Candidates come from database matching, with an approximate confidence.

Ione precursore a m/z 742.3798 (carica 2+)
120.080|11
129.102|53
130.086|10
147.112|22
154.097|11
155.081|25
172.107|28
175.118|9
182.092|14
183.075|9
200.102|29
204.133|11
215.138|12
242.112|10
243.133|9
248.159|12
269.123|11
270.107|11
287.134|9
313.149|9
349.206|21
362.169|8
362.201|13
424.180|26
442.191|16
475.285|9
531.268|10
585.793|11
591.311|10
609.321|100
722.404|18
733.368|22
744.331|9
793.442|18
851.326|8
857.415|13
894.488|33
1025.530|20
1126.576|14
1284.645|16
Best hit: QASATMTALPYTTK
Match probability: 99%
Modifications: none
Molecular formula: C64H106N16O22S
Calculated mass: 1482.7388 Da
Error: +4.2 ppm
Explained intensity: 74%
Backbone bonds with an ion: 11 of 13
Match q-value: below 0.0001
Neutral mass: 1482.745 Da
Interpreted peaks: y1 (147.112), y2 (248.159), y3 (349.206), y5 (609.321), y6 (722.404), y7 (793.442), y8 (894.488), y9 (1025.530), y10 (1126.576), y12 (1284.645), b2 (200.102), b3 (287.134), y1-18 (129.102), y1-17 (130.086), y5-18 (591.311), b2-18 (182.092), b2-17 (183.075), b3-18 (269.123), b3-17 (270.107), b5-17 (442.191), b8-18 (744.331), b9-18 (857.415), a2 (172.107), prec-18^2 (733.368), internal-PYT (362.169)

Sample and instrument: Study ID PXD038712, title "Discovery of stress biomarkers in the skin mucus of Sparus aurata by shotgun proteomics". This one is from Sparus aurata. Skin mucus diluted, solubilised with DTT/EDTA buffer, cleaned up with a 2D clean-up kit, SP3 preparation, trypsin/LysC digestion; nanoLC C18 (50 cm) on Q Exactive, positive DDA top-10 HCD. Sample details: material: skin mucus; treatment: hypoxia. The protease used was trypsin. The instrument was Q Exactive.